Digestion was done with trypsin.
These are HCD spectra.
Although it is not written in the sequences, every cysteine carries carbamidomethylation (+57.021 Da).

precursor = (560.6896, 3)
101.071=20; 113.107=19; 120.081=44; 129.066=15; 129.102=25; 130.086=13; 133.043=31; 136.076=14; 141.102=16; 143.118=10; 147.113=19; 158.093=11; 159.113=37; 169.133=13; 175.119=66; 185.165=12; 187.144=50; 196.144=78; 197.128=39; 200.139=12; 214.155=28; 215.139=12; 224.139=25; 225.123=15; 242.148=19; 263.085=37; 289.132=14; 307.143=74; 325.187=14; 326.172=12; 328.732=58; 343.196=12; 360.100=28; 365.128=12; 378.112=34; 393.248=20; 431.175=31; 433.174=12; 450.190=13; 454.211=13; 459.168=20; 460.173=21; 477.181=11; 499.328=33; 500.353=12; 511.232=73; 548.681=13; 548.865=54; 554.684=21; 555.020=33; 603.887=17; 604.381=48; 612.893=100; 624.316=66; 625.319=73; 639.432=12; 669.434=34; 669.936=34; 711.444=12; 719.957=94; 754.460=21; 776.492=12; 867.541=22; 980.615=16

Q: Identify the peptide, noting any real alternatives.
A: QLTIQVLLDRLVLR - firm

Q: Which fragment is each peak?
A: [(101.071, "a1"), (158.093, "y1-NH3"), (175.119, "y1"), (187.144, "internal LT-CO"), (197.128, "internal LT-H2O"), (214.155, "a2"), (215.139, "internal LT"), (224.139, "b2-H2O"), (225.123, "b2-NH3"), (242.148, "b2"), (325.187, "b3-H2O"), (326.172, "b3-NH3"), (328.732, "y5 2+"), (343.196, "b3"), (499.328, "y8 2+"), (500.353, "y4"), (548.865, "y9 2+"), (554.684, "prec-H2O 3+"), (555.020, "prec-NH3 3+"), (603.887, "y10-H2O 2+"), (604.381, "y10-NH3 2+"), (612.893, "y10 2+"), (639.432, "y5-NH3"), (669.434, "y11 2+"), (669.936, "y11 2+ isotope"), (711.444, "y12-NH3 2+"), (719.957, "y12 2+"), (754.460, "y6-NH3"), (776.492, "y13 2+"), (867.541, "y7-NH3"), (980.615, "y8-NH3")]

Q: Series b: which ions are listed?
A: b2 and b3.

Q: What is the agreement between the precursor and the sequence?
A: The theoretical value, m/z 560.6892, yields a relative error of +0.7 ppm.

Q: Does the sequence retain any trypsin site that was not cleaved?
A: 1, located after R10.

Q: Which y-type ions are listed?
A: y1, y4, y5, y8, y9, y10, y11, y12 and y13.